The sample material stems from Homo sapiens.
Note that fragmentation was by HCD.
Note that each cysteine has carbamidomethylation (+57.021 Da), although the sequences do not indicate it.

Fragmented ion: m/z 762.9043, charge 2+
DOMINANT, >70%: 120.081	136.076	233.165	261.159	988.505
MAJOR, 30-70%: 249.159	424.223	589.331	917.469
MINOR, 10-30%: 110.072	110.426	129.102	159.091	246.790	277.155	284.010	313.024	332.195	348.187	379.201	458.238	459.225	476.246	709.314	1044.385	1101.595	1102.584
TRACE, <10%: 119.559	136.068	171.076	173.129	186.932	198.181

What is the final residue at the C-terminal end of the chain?
K, lysine.

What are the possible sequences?
FLYLANDVIQNSK - confident, 99%

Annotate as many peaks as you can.
348.19 [y3+], 476.25 [y4+], 589.33 [y5+], 917.47 [y8+], 988.51 [y9+], 1101.60 [y10+], 261.16 [b2+], 424.22 [b3+], 129.10 [y1-H2O+], 458.24 [y4-H2O+], 233.17 [a2+], 249.16 [internal LY-CO], 277.16 [internal LY], 120.08 [F immonium], 136.08 [Y immonium]

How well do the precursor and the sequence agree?
The deviation from the calculated m/z of 762.9065 is -2.8 ppm.

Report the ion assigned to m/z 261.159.
m/z: 261.159 | Ion: b2+ | Description: the first 2 residues (FL), charge 1+

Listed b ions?
b2 and b3.